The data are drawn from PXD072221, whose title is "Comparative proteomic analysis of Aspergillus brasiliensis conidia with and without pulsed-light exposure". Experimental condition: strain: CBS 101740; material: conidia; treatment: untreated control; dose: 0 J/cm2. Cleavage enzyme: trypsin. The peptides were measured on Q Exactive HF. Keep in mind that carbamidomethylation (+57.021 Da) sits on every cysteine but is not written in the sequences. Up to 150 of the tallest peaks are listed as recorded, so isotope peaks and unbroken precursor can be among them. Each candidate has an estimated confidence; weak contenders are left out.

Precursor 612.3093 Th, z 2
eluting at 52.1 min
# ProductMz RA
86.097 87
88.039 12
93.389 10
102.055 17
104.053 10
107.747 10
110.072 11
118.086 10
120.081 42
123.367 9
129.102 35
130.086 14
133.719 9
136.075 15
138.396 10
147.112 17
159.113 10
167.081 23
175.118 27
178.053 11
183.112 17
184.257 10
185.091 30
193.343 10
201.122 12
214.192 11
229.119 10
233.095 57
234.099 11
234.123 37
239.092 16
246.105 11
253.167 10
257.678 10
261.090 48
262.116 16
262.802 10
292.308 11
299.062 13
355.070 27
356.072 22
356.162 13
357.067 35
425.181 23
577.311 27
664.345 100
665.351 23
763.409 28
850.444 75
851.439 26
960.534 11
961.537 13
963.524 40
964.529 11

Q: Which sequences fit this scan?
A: EMLSVSGTIMR, 99%

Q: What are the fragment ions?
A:
175.118  y1
577.311  y5
664.345  y6
763.409  y7
850.444  y8
963.524  y9
261.090  b2
356.162  b3-H2O
102.055  a1
233.095  a2
183.112  internal-LS-H2O
201.122  internal-LS
246.105  internal-SGT
86.097  imm L/I
104.053  imm M
234.099  a2 iso1
665.351  y6 iso1
964.529  y9 iso1